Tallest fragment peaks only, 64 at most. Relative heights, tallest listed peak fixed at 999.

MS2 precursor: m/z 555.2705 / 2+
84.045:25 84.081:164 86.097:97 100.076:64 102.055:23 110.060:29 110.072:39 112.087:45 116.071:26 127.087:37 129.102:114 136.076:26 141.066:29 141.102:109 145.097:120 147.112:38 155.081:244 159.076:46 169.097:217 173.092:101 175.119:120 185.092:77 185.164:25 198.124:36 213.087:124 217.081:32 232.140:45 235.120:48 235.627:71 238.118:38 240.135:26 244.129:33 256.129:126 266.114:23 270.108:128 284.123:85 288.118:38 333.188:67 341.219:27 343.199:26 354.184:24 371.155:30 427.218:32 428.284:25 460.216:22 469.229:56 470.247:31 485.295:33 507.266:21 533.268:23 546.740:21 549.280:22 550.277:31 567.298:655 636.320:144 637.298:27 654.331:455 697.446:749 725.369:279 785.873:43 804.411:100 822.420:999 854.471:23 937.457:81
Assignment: ATDPASPHTGR 0.99
Chemical formula: C45H72N16O17
Matched intensity: 70%
Bond coverage: 9 of 10
Protein match: Supervillin (Svil, A0A8I6GFU3)
Residues: 132-142
Species: Rattus norvegicus
Precursor neutral mass: 1108.526 Da
Annotated peaks: 175.119 y1; 232.140 y2; 333.188 y3; 470.247 y4; 567.298 y5; 654.331 y6; 725.369 y7; 822.420 y8; 469.229 y9^2; 173.092 b2; 288.118 b3; 550.277 y5-NH3; 636.320 y6-H2O; 637.298 y6-NH3; 354.184 y7-H2O^2; 804.411 y8-H2O; 155.081 b2-H2O; 270.108 b3-H2O; 145.097 a2; 141.066 internal-AS-H2O; 141.102 internal-PA-CO; 159.076 internal-AS; 169.097 internal-PA; 185.092 internal-SP; 213.087 internal-DP; 217.081 internal-TD; 235.120 internal-PH; 238.118 internal-PAS-H2O; 256.129 internal-PAS; 284.123 internal-DPA; 371.155 internal-DPAS; 110.072 Imm-H; 112.087 Imm-R-NH3

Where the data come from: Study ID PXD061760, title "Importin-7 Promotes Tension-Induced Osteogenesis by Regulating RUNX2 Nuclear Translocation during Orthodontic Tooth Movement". Sample organism: Rattus norvegicus. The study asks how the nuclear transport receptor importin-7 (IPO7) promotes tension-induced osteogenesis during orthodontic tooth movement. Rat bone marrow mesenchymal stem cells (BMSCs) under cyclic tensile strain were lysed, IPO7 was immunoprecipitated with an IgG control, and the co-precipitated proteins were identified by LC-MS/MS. The enzyme used for digestion was trypsin. Spectra from Q Exactive. Where isotope peaks gave a fragment's charge, it was converted to its singly charged m/z.